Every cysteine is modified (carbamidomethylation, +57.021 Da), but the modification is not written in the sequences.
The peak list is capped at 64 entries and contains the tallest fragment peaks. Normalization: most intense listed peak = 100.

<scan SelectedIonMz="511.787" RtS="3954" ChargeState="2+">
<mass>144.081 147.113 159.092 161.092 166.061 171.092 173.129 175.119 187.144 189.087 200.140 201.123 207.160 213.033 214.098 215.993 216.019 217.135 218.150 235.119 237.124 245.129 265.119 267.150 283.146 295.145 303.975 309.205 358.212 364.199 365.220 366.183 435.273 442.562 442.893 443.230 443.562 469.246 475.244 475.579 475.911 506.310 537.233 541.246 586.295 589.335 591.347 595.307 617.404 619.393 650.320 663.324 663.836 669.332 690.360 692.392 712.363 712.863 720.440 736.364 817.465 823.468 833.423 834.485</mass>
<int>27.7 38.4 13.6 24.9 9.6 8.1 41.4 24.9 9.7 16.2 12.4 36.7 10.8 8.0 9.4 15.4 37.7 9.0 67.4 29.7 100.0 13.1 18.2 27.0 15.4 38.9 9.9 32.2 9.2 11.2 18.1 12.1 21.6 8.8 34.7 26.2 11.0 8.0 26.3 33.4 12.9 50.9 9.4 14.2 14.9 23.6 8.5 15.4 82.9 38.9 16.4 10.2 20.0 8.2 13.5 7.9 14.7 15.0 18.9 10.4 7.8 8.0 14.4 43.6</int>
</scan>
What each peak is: [(161.092, "a2"), (175.119, "y1"), (189.087, "b2"), (435.273, "y3"), (506.310, "y4"), (619.393, "y5"), (720.440, "y6"), (817.465, "y7-NH3"), (834.485, "y7")]
First choice: TSNTLAFLR (confidence 99%)
Molecular formula: C45H75N13O14; Explained intensity: 18%; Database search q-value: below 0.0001; Observed mass: 1021.559 Da; Stretches of unproven order: T1-S2, F7-L8

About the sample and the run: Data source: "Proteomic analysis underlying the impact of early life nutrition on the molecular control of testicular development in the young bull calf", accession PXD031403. This one is from Bos taurus. The sample: material: testes parenchyma. For digestion, trypsin was used. Measured on Q Exactive (HCD).